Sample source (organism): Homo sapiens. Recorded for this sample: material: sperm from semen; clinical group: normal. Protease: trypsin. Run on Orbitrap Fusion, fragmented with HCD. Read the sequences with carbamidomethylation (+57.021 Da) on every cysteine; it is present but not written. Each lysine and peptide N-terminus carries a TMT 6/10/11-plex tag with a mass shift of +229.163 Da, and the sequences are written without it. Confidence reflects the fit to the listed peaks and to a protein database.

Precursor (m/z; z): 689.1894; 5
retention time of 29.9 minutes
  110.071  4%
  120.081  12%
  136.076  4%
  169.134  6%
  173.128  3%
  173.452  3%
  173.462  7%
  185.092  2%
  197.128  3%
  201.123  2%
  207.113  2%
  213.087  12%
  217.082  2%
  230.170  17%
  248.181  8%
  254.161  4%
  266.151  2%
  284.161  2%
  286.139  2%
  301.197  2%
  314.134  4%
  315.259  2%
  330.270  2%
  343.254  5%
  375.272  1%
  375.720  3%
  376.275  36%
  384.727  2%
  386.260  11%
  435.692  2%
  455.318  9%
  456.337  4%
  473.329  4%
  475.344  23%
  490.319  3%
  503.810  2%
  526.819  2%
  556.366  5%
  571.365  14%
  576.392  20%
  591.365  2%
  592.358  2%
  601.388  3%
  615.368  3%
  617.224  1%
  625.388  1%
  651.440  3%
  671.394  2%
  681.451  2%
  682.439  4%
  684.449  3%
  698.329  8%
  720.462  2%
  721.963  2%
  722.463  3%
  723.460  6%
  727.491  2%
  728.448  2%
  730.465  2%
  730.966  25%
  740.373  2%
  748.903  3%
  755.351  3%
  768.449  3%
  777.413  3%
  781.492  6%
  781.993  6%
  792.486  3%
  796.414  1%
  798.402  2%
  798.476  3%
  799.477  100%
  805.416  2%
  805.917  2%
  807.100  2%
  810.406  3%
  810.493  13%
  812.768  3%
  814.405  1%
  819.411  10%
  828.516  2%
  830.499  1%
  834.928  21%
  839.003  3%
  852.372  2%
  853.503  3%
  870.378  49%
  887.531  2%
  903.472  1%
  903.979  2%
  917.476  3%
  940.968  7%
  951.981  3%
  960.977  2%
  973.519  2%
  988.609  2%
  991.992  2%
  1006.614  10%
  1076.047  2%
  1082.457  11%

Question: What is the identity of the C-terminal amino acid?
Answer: Lysine (K).

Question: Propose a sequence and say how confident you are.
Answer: {"LLDLDPRPTMDGDPDTPKPVSFTVK": "90%"}

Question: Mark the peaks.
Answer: 799.48 b5+; 376.28 y1+; 730.97 y9++; 475.34 y2+; 834.93 b13++; 576.39 y3+; 230.17 tag ion; 571.37 b3+; 810.49 y5+; 120.08 Imm-F; 213.09 int(DP); 1006.61 y7+; 455.32 int(PK); 698.33 int(PRPTMD); 940.97 b15++; 781.99 y10++ M+1; 169.13 int(PV-CO); 723.46 y4+; 781.49 y10++; 556.37 int(TPK); 343.25 b1+; 456.34 b2+; 314.13 int(PDT); 682.44 y8++; 254.16 int(PR); 173.13 int(TV-CO); 768.45 int(PDTPK); 197.13 int(PV); 812.77 b18+++; 839.00 y11++; 748.90 b11++; 651.44 int(PKPV); 777.41 b12++; 684.45 b4+; 722.46 y9-H2O++ M+1; 792.49 y5-H2O+; 988.61 y7-H2O+; 721.96 y9-H2O++; 284.16 int(PVS); 185.09 int(DP-CO); 266.15 int(PVS-H2O); 887.53 y12++; 315.26 a1+; 201.12 int(TV); 217.08 int(DT); 503.81 y7++; 671.39 int(DTPK); 526.82 b7++; 617.22 int(PTMDGD)

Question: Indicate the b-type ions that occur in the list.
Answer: b1, b2, b3, b4, b5, b7, b11, b12, b13, b15 and b18.

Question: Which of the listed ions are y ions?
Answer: y1, y2, y3, y4, y5, y7, y8, y9, y10, y11 and y12.

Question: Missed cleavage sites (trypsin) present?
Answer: Zero.

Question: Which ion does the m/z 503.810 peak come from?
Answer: The peak at m/z 503.810 is y7++: the last 7 residues (PVSFTVK), charge 2+.